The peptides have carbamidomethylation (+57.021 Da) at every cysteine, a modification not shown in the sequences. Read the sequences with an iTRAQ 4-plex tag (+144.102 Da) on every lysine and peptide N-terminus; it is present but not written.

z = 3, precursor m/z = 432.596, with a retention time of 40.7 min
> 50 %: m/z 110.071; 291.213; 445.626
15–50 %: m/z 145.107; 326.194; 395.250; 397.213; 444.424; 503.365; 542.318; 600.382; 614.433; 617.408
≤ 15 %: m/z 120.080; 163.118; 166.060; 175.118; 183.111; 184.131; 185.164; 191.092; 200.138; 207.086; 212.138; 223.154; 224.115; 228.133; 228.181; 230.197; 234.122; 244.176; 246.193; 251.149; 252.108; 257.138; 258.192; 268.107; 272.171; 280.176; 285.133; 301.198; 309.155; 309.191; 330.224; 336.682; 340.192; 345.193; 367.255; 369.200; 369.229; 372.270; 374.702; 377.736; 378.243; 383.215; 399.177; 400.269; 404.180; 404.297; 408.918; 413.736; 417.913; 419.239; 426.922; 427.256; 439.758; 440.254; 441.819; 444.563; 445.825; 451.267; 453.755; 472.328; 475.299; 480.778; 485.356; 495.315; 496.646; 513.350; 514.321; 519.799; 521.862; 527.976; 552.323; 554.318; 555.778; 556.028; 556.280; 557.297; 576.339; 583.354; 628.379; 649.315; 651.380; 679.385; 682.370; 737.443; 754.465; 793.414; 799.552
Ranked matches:
1. LHFHNLVK 90%
Calculated mass: 1294.7754 Da; Share of listed intensity explained: 57%; Backbone bonds with an ion: 7 of 7; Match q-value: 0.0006
Peak annotations: immonium H at 110.07; immonium F at 120.08; intact tag at 145.11; internal NL-CO at 200.14; internal NL at 228.13; a_1+ at 230.20; internal HN at 252.11; internal HF-CO at 257.14; b_1+ at 258.19; internal HF at 285.13; y_1+ at 291.21; b_4++ at 340.19; a_2+ at 367.26; y_2-H2O+ at 372.27; y_5++ at 377.74; b_2+ at 395.25; b_5++ at 397.21; internal FHN at 399.18; precursor-NH3+++ at 426.92; precursor-NH3+++ 13C at 427.26; y_6++ at 451.27; b_6++ at 453.76; y_3-H2O+ at 485.36; y_3+ at 503.37; a_3+ at 514.32; y_7++ at 519.80; b_3+ at 542.32; y_4-NH3+ at 600.38; y_4+ at 617.41; y_5-NH3+ at 737.44; y_5+ at 754.47; b_5+ at 793.41

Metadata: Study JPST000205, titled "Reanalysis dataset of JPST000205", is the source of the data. In terms of species, the sample is from Homo sapiens. Conditions of this sample: strain: HCT116; material: cells; health: colorectal cancer; itraq mix: metastatic clone (116, 117) vs non-metastatic parent clone (114, 115). The protease used was trypsin. The mass spectrometer was LTQ Orbitrap Velos.